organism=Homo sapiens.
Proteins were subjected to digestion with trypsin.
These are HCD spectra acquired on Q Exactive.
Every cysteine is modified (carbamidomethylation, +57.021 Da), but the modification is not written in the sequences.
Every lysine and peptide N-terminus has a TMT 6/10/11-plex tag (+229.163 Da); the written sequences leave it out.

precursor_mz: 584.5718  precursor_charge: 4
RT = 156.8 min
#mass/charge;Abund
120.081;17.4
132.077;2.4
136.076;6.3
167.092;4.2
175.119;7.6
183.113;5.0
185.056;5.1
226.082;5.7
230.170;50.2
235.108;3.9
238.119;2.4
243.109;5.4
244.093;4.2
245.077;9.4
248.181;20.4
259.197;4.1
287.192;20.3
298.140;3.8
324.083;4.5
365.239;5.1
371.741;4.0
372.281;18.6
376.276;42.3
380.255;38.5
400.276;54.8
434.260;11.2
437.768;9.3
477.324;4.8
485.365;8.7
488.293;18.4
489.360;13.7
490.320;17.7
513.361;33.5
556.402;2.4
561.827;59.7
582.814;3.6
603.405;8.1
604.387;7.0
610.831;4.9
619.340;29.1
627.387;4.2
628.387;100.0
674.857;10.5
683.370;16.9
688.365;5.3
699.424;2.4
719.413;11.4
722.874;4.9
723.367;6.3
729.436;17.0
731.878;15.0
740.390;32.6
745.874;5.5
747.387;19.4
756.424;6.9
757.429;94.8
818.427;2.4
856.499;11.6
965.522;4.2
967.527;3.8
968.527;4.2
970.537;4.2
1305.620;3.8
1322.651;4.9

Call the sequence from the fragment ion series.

Precursor: m/z 584.5718; charge: 4+; neutral mass: 2334.258 Da.

y ladder, read from the C-terminal end, beginning with water plus a proton (19.018):
y1 376.276: +357.258 = K(+229.16)
y2 490.320: +114.044 = N
y3 603.405: +113.085 = L/I
MH+ - last y ion: 1731.86 = a stretch that the mass alone does not identify

b fragments, read from the N-terminus, starting with one proton (1.007):
b1 287.192: +286.185 = G with the terminal +229.16
b2 400.276: +113.084 = L/I
b3 513.361: +113.085 = L/I
b4 628.387: +115.026 = D
b5 757.429: +129.042 = E
b6 856.499: +99.070 = V
b7 970.537: +114.038 = N

b 970.537 plus y 603.405 differs from the neutral mass plus two protons by 762.33 = a stretch that the mass alone does not identify

What the steps support is GLLDEVN<gap 762.33>LNK; they leave the rest open. I and L are not distinguished.

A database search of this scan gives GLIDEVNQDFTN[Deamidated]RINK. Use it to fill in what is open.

Gap 762.33 -> QDFTN[Deamidated]R (762.330)
Total: 2334.259 Da calculated, 2334.258 Da from the precursor.

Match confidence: almost certain
Fragment matches: {"376.276": "y1", "490.320": "y2", "603.405": "y3", "380.255": "y4++", "437.768": "y5++", "488.293": "y6++", "561.827": "y7++", "619.340": "y8++", "683.370": "y9++", "740.390": "y10++", "287.192": "b1", "400.276": "b2", "513.361": "b3", "628.387": "b4", "757.429": "b5", "856.499": "b6", "970.537": "b7", "371.741": "y4-NH3++", "610.831": "y8-NH3++", "674.857": "y9-NH3++", "731.878": "y10-NH3++", "259.197": "a1", "372.281": "a2", "485.365": "a3", "729.436": "a5", "243.109": "internal NQ", "244.093": "internal QD", "245.077": "internal DE", "120.081": "imm. F", "230.170": "tag ion"}